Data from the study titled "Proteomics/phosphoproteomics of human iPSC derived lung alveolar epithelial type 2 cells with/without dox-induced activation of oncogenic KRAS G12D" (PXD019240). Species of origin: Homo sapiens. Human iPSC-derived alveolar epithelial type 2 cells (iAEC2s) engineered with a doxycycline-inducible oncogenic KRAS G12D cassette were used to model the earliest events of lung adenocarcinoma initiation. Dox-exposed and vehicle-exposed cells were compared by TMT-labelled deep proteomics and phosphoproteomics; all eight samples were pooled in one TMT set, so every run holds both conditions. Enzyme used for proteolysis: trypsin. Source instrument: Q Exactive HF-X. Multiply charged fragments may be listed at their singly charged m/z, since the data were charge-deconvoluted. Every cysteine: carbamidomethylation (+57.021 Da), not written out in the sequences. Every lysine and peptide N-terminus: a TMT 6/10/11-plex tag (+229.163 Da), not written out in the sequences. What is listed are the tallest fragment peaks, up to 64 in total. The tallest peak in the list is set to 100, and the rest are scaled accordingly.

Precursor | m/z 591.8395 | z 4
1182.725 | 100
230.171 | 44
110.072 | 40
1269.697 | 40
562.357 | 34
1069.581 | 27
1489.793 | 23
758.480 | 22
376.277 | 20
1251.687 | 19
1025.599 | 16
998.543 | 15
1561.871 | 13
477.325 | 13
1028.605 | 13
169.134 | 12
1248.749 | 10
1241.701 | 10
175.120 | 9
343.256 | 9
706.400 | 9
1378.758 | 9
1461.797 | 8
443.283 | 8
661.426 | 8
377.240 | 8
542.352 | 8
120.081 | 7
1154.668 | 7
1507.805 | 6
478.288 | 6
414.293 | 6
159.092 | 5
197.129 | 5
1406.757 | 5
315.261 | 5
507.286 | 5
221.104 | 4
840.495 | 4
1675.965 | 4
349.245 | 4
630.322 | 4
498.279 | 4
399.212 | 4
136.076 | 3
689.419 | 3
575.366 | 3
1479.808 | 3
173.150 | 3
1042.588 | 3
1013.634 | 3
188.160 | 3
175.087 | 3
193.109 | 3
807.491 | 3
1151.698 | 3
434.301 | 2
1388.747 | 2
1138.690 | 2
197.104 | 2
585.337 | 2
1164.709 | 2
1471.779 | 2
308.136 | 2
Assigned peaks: {"376.277": "y_1", "562.357": "y_2", "661.426": "y_3", "758.480": "y_4", "998.543": "b_6", "1069.581": "b_7", "1269.697": "b_9", "1406.757": "b_10", "1507.805": "b_11", "1251.687": "b_9-H2O", "1388.747": "b_10-H2O", "1489.793": "b_11-H2O", "1241.701": "a_9", "1378.758": "a_10", "1479.808": "a_11", "110.072": "imm. H", "159.092": "imm. W", "230.171": "cleaved tag"}
Peptide matches:
1. RQPCVQALSHTVPVWK | 0.99
Elemental formula: C101[13C]8H176N28[15N]2O26S
Calculated monoisotopic mass: 2363.3302 Da
Mass error: -0.5 ppm
Explained intensity: 49%
Bonds covered: 9 of 15
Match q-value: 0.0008
Organism: Homo sapiens